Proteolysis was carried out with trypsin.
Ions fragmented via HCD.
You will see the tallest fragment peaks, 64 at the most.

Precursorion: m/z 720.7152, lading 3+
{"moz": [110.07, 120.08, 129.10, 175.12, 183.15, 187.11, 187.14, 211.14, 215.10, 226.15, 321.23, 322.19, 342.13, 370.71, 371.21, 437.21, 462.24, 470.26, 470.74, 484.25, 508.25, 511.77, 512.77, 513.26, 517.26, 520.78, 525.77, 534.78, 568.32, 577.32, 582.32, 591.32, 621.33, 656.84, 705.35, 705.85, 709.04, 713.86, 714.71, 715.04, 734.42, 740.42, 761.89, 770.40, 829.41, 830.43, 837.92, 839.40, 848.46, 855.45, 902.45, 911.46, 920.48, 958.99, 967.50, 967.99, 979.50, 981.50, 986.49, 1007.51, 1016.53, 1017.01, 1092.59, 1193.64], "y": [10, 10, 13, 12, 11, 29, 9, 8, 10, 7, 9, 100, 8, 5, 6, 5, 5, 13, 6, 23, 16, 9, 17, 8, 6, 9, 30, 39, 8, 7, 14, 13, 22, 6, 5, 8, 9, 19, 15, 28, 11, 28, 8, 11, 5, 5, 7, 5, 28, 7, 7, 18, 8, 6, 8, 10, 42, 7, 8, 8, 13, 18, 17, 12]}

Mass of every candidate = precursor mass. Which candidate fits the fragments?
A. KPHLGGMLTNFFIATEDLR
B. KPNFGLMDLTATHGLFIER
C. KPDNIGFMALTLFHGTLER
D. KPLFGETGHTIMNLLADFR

Answer D: KPLFGETGHTIMNLLADFR.

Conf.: confident
Assigned peaks: 110.07 -> imm(H); 120.08 -> imm(F); 175.12 -> y1; 183.15 -> int. PL-CO; 211.14 -> int. PL; 226.15 -> b2; 321.23 -> b3-H2O; 322.19 -> y2; 437.21 -> y3; 484.25 -> b9²⁺; 508.25 -> y4; 525.77 -> b10-H2O²⁺; 534.78 -> b10²⁺; 582.32 -> b11-H2O²⁺; 591.32 -> b11²⁺; 621.33 -> y5; 656.84 -> b12²⁺; 705.35 -> b13-NH3²⁺; 705.85 -> b13-NH3²⁺ 13C; 713.86 -> b13²⁺; 714.71 -> precursor-H2O³⁺; 715.04 -> precursor-NH3³⁺; 734.42 -> y6; 761.89 -> b14-NH3²⁺; 770.40 -> b14²⁺; 829.41 -> y15-NH3²⁺; 830.43 -> b8; 837.92 -> y15²⁺; 848.46 -> y7; 902.45 -> y16-H2O²⁺; 911.46 -> y16²⁺; 958.99 -> y17-H2O²⁺; 967.50 -> b9; 967.99 -> y17²⁺; 979.50 -> y8; 1007.51 -> y18-H2O²⁺; 1016.53 -> y18²⁺; 1092.59 -> y9; 1193.64 -> y10